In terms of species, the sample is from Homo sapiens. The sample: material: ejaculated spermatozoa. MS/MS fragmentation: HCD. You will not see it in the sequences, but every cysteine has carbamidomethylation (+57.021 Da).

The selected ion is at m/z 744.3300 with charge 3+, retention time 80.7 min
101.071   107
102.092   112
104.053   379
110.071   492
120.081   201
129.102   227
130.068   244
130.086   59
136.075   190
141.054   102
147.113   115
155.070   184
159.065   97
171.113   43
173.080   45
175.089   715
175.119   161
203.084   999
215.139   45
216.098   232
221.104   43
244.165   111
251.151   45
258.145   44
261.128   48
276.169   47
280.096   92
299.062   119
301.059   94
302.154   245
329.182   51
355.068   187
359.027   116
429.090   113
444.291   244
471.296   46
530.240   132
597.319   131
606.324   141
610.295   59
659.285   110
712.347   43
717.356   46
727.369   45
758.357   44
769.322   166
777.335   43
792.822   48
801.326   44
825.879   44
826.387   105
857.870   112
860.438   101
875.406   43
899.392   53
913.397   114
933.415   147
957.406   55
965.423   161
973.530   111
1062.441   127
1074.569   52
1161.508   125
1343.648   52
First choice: MAVSQIDGHMSGQMVEHLM[Oxidation]N
Match probability: 90%
Modified residues: oxidation on M19
Monoisotopic mass: 2229.9639 Da
Precursor error: +1.9 ppm
Cleavages seen: 9 of 19
From protein: A-kinase anchor protein 3 (AKAP3, O75969)
Location: 656-675
Protein's organism: Homo sapiens
Fragment ions:
280.096 → y2
530.240 → y4
659.285 → y5
758.357 → y6
1161.508 → y10
801.326 → y14^2+
857.870 → y15^2+
965.423 → y17^2+
203.084 → b2
302.154 → b3
216.098 → y2-64
329.182 → y3-64
792.822 → y14-17^2+
913.397 → y16-17^2+
933.415 → y17-64^2+
175.089 → a2
171.113 → internal AV
251.151 → internal HL
258.145 → internal AVS
261.128 → internal LM[Oxidation]
101.071 → immonium Q
104.053 → immonium M
110.071 → immonium H